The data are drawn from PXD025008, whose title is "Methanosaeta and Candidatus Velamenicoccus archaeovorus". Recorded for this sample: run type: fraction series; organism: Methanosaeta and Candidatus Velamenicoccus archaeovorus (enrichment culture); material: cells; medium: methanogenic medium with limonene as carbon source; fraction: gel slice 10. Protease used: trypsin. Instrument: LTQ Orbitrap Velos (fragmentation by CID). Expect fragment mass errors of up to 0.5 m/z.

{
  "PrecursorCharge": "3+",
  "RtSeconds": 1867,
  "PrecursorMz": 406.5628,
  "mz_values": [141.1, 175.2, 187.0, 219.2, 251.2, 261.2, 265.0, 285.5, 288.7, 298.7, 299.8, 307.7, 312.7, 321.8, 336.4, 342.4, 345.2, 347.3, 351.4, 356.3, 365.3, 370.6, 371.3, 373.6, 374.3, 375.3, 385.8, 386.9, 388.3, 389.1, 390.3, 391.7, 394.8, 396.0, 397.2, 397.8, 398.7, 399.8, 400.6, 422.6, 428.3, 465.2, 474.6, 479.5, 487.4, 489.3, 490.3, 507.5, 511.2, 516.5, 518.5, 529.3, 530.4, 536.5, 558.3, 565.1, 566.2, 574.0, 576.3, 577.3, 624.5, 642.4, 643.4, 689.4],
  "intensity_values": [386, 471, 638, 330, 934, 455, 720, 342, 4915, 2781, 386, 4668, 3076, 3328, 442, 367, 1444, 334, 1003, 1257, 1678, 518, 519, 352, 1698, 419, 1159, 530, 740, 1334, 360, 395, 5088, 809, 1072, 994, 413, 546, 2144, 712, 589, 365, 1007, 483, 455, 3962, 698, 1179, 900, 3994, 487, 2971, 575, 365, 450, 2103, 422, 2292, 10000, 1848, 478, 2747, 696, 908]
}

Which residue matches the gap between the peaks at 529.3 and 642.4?
Observed 113.1, residue mass 113.1, matched to leucine or isoleucine (L/I).

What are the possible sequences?
ADKITLSDLNK (99%)

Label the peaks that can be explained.
b(2) (187.0); y(2) (261.2); y(5)^2 (288.7); b(6)-H2O^2 (312.7); b(6)^2 (321.8); y(6)^2 (345.2); b(7)-H2O^2 or y(3)-H2O (356.3); b(7)^2 (365.3); y(3) (374.3); y(3) isotope (375.3); p-H2O^3 (400.6); b(4) (428.3); b(9)^2 (479.5); y(4) (489.3); y(4) isotope (490.3); y(9)-H2O^2 (507.5); y(9)^2 (516.5); b(5) (529.3); b(5) isotope (530.4); y(10)^2 (574.0); y(5) (576.3); y(5) isotope (577.3); b(6) (642.4); b(6) isotope (643.4); y(6) (689.4)

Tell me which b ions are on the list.
b2, b4, b5, b6, b7 and b9.

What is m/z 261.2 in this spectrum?
The annotation at m/z 261.2 is y(2), which stands for the last 2 residues (NK), charge 1+.